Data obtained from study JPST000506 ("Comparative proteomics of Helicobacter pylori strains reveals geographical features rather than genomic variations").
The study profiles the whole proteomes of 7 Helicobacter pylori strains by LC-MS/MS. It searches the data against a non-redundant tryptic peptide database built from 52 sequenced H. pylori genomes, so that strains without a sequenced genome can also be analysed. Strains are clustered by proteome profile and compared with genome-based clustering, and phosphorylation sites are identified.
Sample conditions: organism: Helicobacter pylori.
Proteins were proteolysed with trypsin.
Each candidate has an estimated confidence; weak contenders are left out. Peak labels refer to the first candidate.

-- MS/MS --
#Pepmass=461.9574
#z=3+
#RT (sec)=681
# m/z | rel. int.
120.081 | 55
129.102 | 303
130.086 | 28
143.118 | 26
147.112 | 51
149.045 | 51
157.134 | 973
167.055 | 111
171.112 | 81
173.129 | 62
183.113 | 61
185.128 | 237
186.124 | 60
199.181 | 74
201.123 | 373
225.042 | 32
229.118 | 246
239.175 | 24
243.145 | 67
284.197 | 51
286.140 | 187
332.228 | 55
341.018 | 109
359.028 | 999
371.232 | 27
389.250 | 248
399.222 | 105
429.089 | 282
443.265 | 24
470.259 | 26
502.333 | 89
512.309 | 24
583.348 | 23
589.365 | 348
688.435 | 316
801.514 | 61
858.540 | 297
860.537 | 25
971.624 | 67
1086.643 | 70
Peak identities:
- y1-H2O, 129.10
- y1-NH3, 130.09
- internal LG-CO, 143.12
- y1, 147.11
- a2, 157.13
- internal LG, 171.11
- internal SI-CO, 173.13
- internal SI-H2O, 183.11
- b2, 185.13
- internal GK, 186.12
- internal SI, 201.12
- internal ID, 229.12
- internal GGK, 243.15
- internal LGL, 284.20
- internal DLG, 286.14
- y3, 332.23
- y4, 389.25
- internal IDLG, 399.22
- y5, 502.33
- b6, 583.35
- y6, 589.37
- y7, 688.44
- y8, 801.51
- y9, 858.54
- y10, 971.62
- y11, 1086.64
Candidate: ALIDLGLVSIGGKK
Match confidence: near certain
Mods: none; Elemental formula: C63H114N16O18; Calculated monoisotopic mass: 1382.8497 Da; Intensity explained: 71%; Cleavages seen: 11 of 13; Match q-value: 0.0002